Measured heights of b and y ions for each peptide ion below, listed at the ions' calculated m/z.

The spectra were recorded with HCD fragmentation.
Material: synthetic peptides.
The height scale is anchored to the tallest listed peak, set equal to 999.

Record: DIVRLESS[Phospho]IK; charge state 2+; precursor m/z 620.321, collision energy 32
* 147.113 [999] y1+
* 229.118 [190] b2+
* 260.197 [150] y2+
* 328.187 [20] b3+
* 484.288 [150] b4+
* 514.227 [20] y4+
* 597.372 [80] b5+
* 726.414 [210] b6+
* 756.354 [20] y6+
* 813.446 [30] b7+
* 1011.523 [20] y8+
* 1093.529 [30] b9+

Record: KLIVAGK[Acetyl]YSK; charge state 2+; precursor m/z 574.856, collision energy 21
* 147.113 [50] y1+
* 234.145 [50] y2+
* 242.186 [280] b2+
* 355.270 [280] b3+
* 397.208 [60] y3+
* 454.266 [20] y8++
* 454.339 [240] b4+
* 501.803 [10] b9++
* 525.376 [210] b5+
* 582.397 [10] b6+
* 624.335 [330] y5+
* 695.372 [480] y6+
* 752.503 [50] b7+
* 794.441 [679] y7+
* 907.525 [999] y8+
* 915.566 [70] b8+
* 1002.598 [80] b9+
* 1020.609 [789] y9+

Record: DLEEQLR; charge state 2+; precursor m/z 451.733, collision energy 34
* 175.119 [206] y1+
* 229.118 [174] b2+
* 288.203 [95] y2+
* 358.161 [16] b3+
* 416.262 [190] y3+
* 545.304 [476] y4+
* 674.347 [999] y5+

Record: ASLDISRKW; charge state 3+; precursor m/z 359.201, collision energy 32
* 159.076 [100] b2+
* 205.097 [70] y1+
* 288.666 [40] y4++
* 333.192 [90] y2+
* 345.208 [120] y5++
* 402.722 [90] y6++
* 459.264 [50] y7++
* 489.293 [80] y3+
* 576.325 [729] y4+
* 689.409 [529] y5+
* 804.436 [999] y6+

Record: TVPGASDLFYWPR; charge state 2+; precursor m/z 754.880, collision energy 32
* 175.119 [40] y1+
* 201.123 [80] b2+
* 272.172 [220] y2+
* 458.251 [180] y3+
* 513.267 [40] b6+
* 621.314 [230] y4+
* 654.822 [999] y11++
* 768.383 [310] y5+
* 881.467 [320] y6+
* 996.494 [160] y7+
* 1083.526 [250] y8+
* 1154.563 [180] y9+
* 1211.584 [400] y10+
* 1308.637 [340] y11+

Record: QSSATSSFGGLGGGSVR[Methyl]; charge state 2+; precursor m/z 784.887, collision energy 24
* 189.135 [90] y1+
* 216.098 [170] b2+
* 288.203 [20] y2+
* 303.130 [60] b3+
* 374.167 [140] b4+
* 375.235 [30] y3+
* 432.257 [60] y4+
* 475.215 [150] b5+
* 489.278 [160] y5+
* 546.299 [619] y6+
* 547.783 [10] y12++
* 562.247 [40] b6+
* 598.307 [90] y13++
* 633.826 [20] y14++
* 649.279 [60] b7+
* 659.383 [130] y7+
* 677.341 [110] y15++
* 716.405 [260] y8+
* 720.857 [40] y16++
* 773.426 [999] y9+
* 796.347 [70] b8+
* 853.369 [40] b9+
* 910.390 [20] b10+
* 920.495 [559] y10+
* 1007.527 [539] y11+
* 1023.474 [90] b11+
* 1094.559 [609] y12+
* 1195.607 [380] y13+
* 1266.644 [110] y14+
* 1353.676 [160] y15+
* 1380.639 [10] b16+
* 1440.708 [10] y16+

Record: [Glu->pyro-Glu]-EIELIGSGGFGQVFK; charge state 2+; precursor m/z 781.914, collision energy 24
* 147.113 [50] y1+
* 225.123 [30] b2+
* 294.181 [90] y2+
* 354.166 [230] b3+
* 393.250 [50] y3+
* 467.250 [749] b4+
* 521.308 [10] y4+
* 548.793 [60] y11++
* 578.330 [60] y5+
* 580.334 [300] b5+
* 605.335 [40] y12++
* 637.356 [100] b6+
* 669.856 [10] y13++
* 724.388 [30] b7+
* 725.398 [30] y6+
* 838.430 [20] b9+
* 839.441 [170] y8+
* 926.473 [120] y9+
* 983.495 [999] y10+
* 985.499 [10] b10+
* 1096.579 [150] y11+
* 1269.647 [30] b13+

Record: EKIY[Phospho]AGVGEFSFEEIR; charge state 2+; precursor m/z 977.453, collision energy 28
* 175.119 [150] y1+
* 258.145 [110] b2+
* 288.203 [210] y2+
* 371.229 [290] b3+
* 417.246 [110] y3+
* 546.288 [60] y4+
* 614.259 [130] b4+
* 685.296 [150] b5+
* 693.357 [120] y5+
* 780.389 [170] y6+
* 841.386 [60] b7+
* 848.885 [110] y14++
* 912.932 [200] y15++
* 927.457 [290] y7+
* 1027.450 [40] b9+
* 1056.500 [120] y8+
* 1113.521 [999] y9+
* 1212.589 [220] y10+
* 1269.611 [839] y11+
* 1340.648 [589] y12+
* 1583.678 [599] y13+
* 1696.762 [180] y14+

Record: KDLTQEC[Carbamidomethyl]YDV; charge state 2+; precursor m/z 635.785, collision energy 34
* 118.086 [609] y1+
* 233.113 [999] y2+
* 244.129 [280] b2+
* 293.663 [20] b5++
* 357.213 [440] b3+
* 358.185 [130] b6++
* 396.177 [80] y3+
* 438.200 [40] b7++
* 458.261 [280] b4+
* 556.207 [60] y4+
* 586.320 [410] b5+
* 715.362 [609] b6+
* 875.393 [529] b7+
* 1038.456 [160] b8+
* 1153.483 [380] b9+

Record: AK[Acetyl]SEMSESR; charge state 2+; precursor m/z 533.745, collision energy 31
* 175.119 [20] y1+
* 242.150 [320] b2+
* 262.151 [90] y2+
* 329.182 [60] b3+
* 391.194 [20] y3+
* 478.226 [90] y4+
* 498.227 [60] y8++
* 609.266 [150] y5+
* 738.309 [160] y6+
* 825.341 [999] y7+

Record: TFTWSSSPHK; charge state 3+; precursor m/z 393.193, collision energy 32
* 147.113 [100] y1+
* 191.116 [60] y3++
* 234.632 [30] y4++
* 249.123 [270] b2+
* 278.148 [20] y5++
* 284.172 [330] y2+
* 321.664 [20] y6++
* 350.171 [50] b3+
* 381.224 [689] y3+
* 414.704 [40] y7++
* 465.227 [20] y8++
* 468.257 [120] y4+
* 555.289 [270] y5+
* 642.321 [999] y6+
* 828.400 [160] y7+
* 929.448 [30] y8+

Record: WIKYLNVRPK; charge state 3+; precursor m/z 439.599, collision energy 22
* 244.166 [55] y2+
* 250.171 [37] y4++
* 300.171 [111] b2+
* 307.193 [55] y5++
* 363.735 [37] y6++
* 400.267 [111] y3+
* 409.732 [37] b6++
* 445.266 [333] y7++
* 499.335 [111] y4+
* 509.314 [999] y8++
* 537.316 [37] b8++
* 565.856 [574] y9++
* 585.843 [37] b9++
* 591.329 [37] b4+
* 613.378 [130] y5+
* 726.462 [37] y6+
* 889.525 [55] y7+

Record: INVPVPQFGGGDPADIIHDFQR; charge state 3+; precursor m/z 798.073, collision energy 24
* 228.134 [569] b2+
* 327.203 [260] b3+
* 424.255 [70] b4+
* 450.246 [30] y3+
* 523.324 [110] b5+
* 565.273 [30] y4+
* 606.312 [100] y10++
* 692.336 [10] y12++
* 702.332 [40] y5+
* 720.847 [20] y13++
* 749.358 [60] y14++
* 815.416 [20] y6+
* 822.892 [80] y15++
* 886.921 [10] y16++
* 928.500 [20] y7+
* 935.448 [999] y17++
* 984.982 [50] y18++
* 1033.508 [979] y19++
* 1083.042 [70] y20++
* 1211.617 [80] y10+
* 1497.708 [10] y14+